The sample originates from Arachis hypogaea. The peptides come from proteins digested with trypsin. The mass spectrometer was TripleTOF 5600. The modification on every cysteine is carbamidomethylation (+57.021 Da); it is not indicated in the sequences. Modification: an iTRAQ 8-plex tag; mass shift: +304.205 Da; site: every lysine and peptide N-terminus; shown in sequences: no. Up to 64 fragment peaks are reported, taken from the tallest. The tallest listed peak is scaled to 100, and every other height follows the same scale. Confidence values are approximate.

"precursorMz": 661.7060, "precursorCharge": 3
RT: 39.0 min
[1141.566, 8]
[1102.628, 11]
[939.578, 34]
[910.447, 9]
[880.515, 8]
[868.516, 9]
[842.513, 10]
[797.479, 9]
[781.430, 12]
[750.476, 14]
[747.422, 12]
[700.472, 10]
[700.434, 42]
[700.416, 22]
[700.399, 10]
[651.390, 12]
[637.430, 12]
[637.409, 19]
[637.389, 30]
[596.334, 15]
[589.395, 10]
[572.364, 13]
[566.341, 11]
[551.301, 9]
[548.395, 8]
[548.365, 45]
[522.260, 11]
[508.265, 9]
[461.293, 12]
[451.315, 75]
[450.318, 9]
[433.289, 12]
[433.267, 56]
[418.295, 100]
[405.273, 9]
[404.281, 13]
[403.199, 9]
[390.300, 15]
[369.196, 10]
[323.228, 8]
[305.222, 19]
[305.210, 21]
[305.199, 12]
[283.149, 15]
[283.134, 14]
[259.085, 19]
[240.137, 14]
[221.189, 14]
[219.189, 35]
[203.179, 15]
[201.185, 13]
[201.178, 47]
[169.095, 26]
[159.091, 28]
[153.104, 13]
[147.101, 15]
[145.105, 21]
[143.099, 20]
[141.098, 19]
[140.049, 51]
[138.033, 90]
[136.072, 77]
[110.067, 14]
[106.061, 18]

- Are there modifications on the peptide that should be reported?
  No modification to report.

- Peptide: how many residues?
  Peptide length = 12 residues.

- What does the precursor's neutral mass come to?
  1982.096 Da, where the mass equals 3 times (m/z − 1.00728).

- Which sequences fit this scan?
  LPGQPAAYMIWK
P(correct): 0.99

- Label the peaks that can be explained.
  - b1, 418.30
- y1, 451.32
- b4, 700.43
- y2, 637.39
- W immonium, 159.09
- cleaved tag, 305.21
- a1, 390.30
- y3, 750.48
- b3, 572.36
- b8, 1102.63
- int(PGQPAA), 522.26
- b6, 868.52
- b5, 797.48

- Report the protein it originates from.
  Histone-lysine N-methyltransferase (Ahy_B06g083715, A0A444YQF6), residues 398 to 409; it is shared, with other genes numbering 1.

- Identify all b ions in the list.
  b1, b3, b4, b5, b6 and b8.